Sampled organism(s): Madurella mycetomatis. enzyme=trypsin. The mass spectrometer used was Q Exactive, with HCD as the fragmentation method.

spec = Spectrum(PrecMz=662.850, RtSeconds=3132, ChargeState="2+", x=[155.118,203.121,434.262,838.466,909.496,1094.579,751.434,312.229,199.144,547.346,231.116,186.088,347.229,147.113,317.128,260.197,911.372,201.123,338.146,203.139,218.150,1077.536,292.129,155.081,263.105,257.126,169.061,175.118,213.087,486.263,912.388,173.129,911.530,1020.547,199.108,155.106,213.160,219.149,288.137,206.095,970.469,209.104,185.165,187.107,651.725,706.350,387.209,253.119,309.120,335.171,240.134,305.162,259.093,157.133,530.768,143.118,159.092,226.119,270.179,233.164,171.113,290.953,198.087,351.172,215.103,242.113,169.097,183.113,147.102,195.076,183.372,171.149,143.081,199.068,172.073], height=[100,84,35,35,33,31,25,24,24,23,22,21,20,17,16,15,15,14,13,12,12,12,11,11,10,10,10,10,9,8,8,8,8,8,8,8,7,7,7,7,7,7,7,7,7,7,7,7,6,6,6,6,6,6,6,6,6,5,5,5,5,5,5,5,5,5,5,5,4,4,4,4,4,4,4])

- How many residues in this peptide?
  Residue count: 13.

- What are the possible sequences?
  * VMGQASGFLSSLK - 99%

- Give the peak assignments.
  - a2, 203.12
- y4, 434.26
- y8, 838.47
- y9, 909.50
- y11, 1094.58
- y7, 751.43
- y5, 547.35
- b2, 231.12
- y3, 347.23
- y1, 147.11
- MGQ internal, 317.13
- y2, 260.20
- SGF internal, 292.13
- GQA internal, 257.13
- b3, 288.14

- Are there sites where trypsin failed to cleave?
  Count: 0.

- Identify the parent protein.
  Argininosuccinate lyase (MMYC01_202187, A0A175WC19), residues 306 to 318; number of other genes with the same peptide: 1.